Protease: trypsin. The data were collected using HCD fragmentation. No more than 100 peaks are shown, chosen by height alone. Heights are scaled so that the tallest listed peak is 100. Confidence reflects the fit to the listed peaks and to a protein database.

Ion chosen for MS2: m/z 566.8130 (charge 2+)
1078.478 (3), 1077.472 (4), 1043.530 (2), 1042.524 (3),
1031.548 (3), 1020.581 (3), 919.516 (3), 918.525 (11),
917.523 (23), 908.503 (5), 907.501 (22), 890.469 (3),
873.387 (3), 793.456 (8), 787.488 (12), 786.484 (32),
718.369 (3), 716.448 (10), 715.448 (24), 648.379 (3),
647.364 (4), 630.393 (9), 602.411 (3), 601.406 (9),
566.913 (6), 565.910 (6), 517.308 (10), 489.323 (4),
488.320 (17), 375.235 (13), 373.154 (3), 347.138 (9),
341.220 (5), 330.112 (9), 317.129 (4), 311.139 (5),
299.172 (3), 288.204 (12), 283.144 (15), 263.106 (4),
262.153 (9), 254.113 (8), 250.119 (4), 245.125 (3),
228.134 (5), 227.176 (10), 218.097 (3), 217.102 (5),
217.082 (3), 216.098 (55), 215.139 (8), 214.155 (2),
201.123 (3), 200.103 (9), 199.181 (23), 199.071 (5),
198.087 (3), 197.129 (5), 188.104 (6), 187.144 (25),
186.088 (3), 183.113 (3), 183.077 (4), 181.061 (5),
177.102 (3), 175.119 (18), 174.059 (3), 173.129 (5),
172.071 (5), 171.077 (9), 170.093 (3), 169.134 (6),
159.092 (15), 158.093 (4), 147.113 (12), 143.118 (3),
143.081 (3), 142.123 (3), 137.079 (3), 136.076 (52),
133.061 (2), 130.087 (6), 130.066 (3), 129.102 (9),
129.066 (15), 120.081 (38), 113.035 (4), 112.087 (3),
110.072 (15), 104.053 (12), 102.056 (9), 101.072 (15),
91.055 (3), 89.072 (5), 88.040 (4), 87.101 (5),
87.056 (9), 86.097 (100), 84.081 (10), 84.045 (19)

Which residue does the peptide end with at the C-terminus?
Residue: arginine (R).

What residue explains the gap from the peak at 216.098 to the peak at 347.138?
Peak-to-peak difference 131.040; matches methionine (M), residue mass 131.040.

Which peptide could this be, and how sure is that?
TNMANLLLSR
Assignment confidence: high
Runners-up: none

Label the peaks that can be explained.
imm L/I 86.097; imm N 87.056; imm L/I isotope 87.101; imm M 104.053; imm R-NH3 112.087; y(1)-NH3 158.093; y(1) 175.119; a(2) 188.104; b(2)-H2O 198.087; b(2)-NH3 199.071; b(2) 216.098; b(2) isotope 217.102; y(2)-NH3 245.125; y(2) 262.153; internal ANL 299.172; internal NMA 317.129; b(3)-NH3 330.112; b(3) 347.138; y(3) 375.235; y(4) 488.320; y(4) isotope 489.323; y(5) 601.406; y(5) isotope 602.411; y(6) 715.448; y(6) isotope 716.448; y(7) 786.484; y(7) isotope 787.488; y(8) 917.523; y(8) isotope 918.525
Likely co-fragmented peptide: LLNYLTLQR/2 at m/z 567.34, with b(2) 227.176; b(3) 341.220; y(4) 517.308; y(5) 630.393; y(6) 793.456; y(7) 907.501; y(8) 1020.581